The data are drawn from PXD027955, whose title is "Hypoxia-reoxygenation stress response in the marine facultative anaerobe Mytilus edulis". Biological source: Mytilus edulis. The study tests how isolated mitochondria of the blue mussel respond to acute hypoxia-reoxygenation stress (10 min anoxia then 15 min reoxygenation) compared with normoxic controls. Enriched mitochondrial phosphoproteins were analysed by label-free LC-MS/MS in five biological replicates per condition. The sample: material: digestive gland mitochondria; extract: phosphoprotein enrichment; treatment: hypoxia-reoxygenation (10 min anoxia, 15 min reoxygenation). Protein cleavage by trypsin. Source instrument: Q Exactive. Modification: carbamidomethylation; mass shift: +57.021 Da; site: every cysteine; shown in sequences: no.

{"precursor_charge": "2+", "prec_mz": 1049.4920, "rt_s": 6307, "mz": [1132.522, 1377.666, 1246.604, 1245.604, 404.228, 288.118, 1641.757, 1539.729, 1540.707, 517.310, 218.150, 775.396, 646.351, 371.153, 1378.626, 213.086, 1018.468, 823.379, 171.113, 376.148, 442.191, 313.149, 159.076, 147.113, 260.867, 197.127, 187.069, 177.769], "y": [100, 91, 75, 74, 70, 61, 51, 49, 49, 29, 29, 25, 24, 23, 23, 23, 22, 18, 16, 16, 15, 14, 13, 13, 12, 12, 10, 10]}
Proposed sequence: AVTGETYMLNQDEELWAK - 99%
Modified residues: none | Molecular formula: C92H140N22O32S | Share of listed intensity explained: 63% | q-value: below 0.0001 | Precursor neutral mass: 2096.969 Da
Annotation: 147.113 (y1 +K) | 218.150 (y2 +A) | 404.228 (y3 +W) | 517.310 (y4 +L) | 646.351 (y5 +E) | 775.396 (y6 +E) | 1018.468 (y8 +QD) | 1132.522 (y9 +N) | 1245.604 (y10 +L) | 1539.729 (y12 +YM) | 171.113 (b2 +AV) | 159.076 (int TG) | 187.069 (int GE) | 288.118 (int TGE) | 1246.604 (y10 M+1)